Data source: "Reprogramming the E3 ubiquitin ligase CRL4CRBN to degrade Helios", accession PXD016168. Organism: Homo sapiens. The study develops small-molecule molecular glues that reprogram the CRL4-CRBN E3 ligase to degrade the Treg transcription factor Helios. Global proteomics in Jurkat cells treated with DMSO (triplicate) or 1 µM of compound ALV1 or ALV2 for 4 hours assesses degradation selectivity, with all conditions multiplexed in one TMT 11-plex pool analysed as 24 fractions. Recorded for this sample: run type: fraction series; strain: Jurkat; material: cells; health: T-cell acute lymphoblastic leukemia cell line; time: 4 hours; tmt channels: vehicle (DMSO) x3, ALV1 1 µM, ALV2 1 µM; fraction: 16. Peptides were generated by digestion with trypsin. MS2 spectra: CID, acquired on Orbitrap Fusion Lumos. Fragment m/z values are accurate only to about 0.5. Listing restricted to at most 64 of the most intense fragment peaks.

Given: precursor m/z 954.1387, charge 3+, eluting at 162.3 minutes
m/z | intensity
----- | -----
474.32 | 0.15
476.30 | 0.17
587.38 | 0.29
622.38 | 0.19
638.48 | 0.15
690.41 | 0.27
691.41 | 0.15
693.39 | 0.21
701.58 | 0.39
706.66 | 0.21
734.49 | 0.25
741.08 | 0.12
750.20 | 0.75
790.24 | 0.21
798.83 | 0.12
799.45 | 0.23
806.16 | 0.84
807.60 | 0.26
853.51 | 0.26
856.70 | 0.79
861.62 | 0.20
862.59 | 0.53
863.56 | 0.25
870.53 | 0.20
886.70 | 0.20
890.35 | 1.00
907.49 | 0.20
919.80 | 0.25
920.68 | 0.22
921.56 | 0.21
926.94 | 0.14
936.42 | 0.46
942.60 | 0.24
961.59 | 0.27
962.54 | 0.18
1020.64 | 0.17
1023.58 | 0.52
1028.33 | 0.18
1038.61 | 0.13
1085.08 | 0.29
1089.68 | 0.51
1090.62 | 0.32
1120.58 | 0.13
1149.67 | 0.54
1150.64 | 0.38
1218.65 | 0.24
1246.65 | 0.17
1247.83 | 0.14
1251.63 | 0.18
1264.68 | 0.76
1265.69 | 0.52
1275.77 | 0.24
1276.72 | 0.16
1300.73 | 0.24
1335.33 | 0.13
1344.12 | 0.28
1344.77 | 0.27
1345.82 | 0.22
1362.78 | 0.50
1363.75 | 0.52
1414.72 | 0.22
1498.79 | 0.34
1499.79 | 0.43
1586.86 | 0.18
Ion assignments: 622.38 y(6), 693.39 y(7) +A, 1020.64 y(10) +TIL, 1149.67 y(11) +E, 1264.68 y(12) +N[Deamidated], 701.58 y(13)++ +H, 1498.79 y(14) +P, 750.20 y(14)++, 886.70 y(16)++ +WS, 474.32 b(2) +[TMT6plex]-DE, 587.38 b(3) +I, 734.49 b(4) +F, 862.59 b(5) +Q, 961.59 b(6) +V, 1089.68 b(7) +Q, 1275.77 b(8) +W, 1362.78 b(9) +S, 798.83 b(11)++ +PH, 856.70 b(12)++ +N[Deamidated], 1028.33 b(15)++ +ETI, 1344.12 b(22)++, 1246.65 y(12)-H2O, 741.08 y(14)-H2O++, 1344.77 b(9)-H2O, 863.56 b(5) iso1, 962.54 b(6) iso1, 1090.62 b(7) iso1, 1150.64 y(11) iso1, 1247.83 y(12)-H2O iso1, 1265.69 y(12) iso1, 1276.72 b(8) iso1, 1345.82 b(9)-H2O iso1, 1363.75 b(9) iso1
First choice: [TMT6plex]-DEIFQVQWSPHN[Deamidated]ETILASSGTDR
Assignment confidence: 98%
PTMs: a TMT 6/10/11-plex tag on the N-terminus and deamidation on N12
Chemical formula: C122[13C]4H191N32[15N]O43
Calculated monoisotopic mass: 2859.3878 Da
Precursor error: +2.3 ppm
Cleavages seen: 16 of 22
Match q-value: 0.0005
Observed mass: 2859.394 Da
Residues whose order the peaks leave open: D1-E2, T14-I15, S18-D22